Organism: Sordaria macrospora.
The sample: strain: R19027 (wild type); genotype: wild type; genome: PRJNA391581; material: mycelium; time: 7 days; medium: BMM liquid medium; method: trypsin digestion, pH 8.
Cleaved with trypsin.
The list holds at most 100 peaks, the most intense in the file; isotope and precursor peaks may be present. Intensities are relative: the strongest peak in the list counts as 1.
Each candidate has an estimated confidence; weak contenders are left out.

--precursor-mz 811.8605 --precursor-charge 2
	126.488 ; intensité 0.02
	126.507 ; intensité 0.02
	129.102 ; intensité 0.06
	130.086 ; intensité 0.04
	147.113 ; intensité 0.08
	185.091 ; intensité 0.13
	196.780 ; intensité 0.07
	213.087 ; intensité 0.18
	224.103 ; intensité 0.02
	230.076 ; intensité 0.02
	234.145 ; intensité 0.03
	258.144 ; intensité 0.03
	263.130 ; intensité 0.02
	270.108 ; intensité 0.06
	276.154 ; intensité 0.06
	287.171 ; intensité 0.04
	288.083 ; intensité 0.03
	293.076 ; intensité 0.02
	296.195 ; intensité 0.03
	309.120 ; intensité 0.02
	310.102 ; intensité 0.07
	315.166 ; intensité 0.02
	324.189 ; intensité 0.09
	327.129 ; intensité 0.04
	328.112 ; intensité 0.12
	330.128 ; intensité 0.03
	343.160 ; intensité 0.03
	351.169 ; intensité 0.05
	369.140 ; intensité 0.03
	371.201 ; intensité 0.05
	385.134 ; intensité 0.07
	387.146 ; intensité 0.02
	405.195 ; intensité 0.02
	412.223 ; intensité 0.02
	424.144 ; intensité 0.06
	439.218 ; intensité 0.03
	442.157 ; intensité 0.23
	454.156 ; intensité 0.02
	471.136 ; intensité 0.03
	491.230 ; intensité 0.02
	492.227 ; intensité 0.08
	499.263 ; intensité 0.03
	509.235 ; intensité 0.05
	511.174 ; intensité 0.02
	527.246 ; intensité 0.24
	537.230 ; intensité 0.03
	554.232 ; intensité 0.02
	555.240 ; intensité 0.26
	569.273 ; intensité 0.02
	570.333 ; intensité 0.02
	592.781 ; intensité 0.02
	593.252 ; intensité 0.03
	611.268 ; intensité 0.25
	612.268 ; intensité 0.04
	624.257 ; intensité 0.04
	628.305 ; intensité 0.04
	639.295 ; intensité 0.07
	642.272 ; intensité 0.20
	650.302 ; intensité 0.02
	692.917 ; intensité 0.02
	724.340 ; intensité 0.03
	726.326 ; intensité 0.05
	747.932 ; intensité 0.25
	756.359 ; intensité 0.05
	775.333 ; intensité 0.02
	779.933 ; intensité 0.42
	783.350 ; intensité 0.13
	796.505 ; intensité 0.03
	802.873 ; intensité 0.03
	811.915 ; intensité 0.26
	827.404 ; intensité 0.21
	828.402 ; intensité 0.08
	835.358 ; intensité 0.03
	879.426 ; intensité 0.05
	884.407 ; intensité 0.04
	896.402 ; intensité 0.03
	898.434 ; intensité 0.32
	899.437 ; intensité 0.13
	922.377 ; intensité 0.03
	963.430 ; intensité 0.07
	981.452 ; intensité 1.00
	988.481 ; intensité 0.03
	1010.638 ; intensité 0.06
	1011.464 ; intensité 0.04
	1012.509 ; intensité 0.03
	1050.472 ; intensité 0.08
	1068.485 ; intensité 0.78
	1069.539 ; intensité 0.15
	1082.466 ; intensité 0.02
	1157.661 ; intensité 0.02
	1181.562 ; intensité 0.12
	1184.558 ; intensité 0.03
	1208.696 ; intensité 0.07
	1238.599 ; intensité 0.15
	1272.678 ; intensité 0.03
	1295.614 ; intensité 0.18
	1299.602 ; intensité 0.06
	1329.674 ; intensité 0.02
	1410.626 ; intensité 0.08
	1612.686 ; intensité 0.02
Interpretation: DPDGGLSPTGSFSEEK
Posterior probability: 0.99
PTMs: none
Molecular formula: C68H103N17O29
Calculated mass: 1621.7108 Da
Mass error: -2.7 ppm
Matched intensity: 56%
Bond coverage: 14 of 15
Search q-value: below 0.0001
Taxon: Sordaria macrospora
Precursor neutral mass: 1621.706 Da
Order not fixed by the main ion series: D1-P2
Fragment matches: y1-H2O (129.10); y1-NH3 (130.09); y1 (147.11); a2 (185.09); b2 (213.09); int. DGG (230.08); y2-H2O (258.14); int. PDG (270.11); y2 (276.15); b3-H2O (310.10); int. GGLS (315.17); int. PDGG (327.13); b3 (328.11); int. DGGL (343.16); b4 (385.13); y3 (405.20); b5-H2O (424.14); b5 (442.16); y9²⁺ (491.23); y4 (492.23); a6 (527.25); b6-H2O (537.23); b6 (555.24); b7-H2O (624.26); y5 (639.30); b7 (642.27); y6 (726.33); y7 (783.35); y8 (884.41); y9-H2O (963.43); y9 (981.45); y10-H2O (1050.47); y10 (1068.49); y11 (1181.56); y12 (1238.60); y13 (1295.61); y14 (1410.63)